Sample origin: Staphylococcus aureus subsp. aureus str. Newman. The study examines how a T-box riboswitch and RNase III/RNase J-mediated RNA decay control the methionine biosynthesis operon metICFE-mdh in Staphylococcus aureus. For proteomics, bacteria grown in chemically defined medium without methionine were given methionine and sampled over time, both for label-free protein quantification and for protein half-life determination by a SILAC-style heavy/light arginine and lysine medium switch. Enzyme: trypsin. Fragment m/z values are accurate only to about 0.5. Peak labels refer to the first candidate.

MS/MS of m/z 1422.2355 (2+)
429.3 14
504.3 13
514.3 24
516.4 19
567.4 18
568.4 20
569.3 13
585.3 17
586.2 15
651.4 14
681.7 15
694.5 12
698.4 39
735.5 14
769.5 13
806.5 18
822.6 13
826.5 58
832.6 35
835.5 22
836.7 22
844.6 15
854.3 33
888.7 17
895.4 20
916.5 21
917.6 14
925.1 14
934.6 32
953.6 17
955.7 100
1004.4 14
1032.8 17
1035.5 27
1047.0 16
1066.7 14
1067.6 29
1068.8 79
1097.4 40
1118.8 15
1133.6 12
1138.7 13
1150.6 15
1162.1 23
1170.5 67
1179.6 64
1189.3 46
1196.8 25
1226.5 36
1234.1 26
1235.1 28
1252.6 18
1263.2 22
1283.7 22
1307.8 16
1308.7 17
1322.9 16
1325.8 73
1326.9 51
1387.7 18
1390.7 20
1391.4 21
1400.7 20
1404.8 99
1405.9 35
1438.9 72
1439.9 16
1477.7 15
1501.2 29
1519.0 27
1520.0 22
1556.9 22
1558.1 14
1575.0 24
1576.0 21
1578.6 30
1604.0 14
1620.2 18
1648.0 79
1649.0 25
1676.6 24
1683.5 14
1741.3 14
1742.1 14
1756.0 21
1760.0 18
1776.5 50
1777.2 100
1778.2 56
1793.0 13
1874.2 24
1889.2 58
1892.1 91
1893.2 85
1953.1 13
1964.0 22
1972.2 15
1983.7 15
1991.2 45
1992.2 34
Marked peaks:
- b(4), 504.3
- y(5)-H2O, 567.4
- y(5), 585.3
- b(5), 651.4
- y(6), 698.4
- b(6)-NH3, 735.5
- y(7), 769.5
- y(8), 826.5
- b(7)-H2O, 835.5
- b(8)-H2O, 934.6
- y(9), 955.7
- y(19)++, 1047.0
- b(9), 1067.6
- y(10), 1068.8
- y(20)++, 1097.4
- y(11), 1196.8
- b(11)-NH3, 1252.6
- y(12)-H2O, 1307.8
- y(12), 1325.8
- y(12) 13C, 1326.9
- y(13), 1438.9
- y(13) 13C, 1439.9
- b(13), 1519.0
- b(13) 13C, 1520.0
- y(14), 1575.0
- y(14) 13C, 1576.0
- b(14), 1648.0
- b(14) 13C, 1649.0
- y(16)-NH3, 1760.0
- y(16), 1777.2
- y(16) 13C, 1778.2
- b(16), 1889.2
- y(17), 1892.1
- y(17) 13C, 1893.2
- y(18), 1991.2
- y(18) 13C, 1992.2
Suggested sequence: FNIEFTTVDTTK[Label:13C(6)15N(2)]LEQIEGAIQSNTK[Label:13C(6)15N(2)]
Confidence: confident, 99%
Mods: a heavy SILAC label on K12 and a heavy SILAC label on K25
Molecular formula: C112[13C]12H199N27[15N]4O44
Cleavages seen: 16 of 24
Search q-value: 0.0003
From protein: cysteine-S-conjugate beta-lyase (NWMN_0350, A0A0H3K6W7)
Order not shown by the fragments: F1-E4, Q21-K25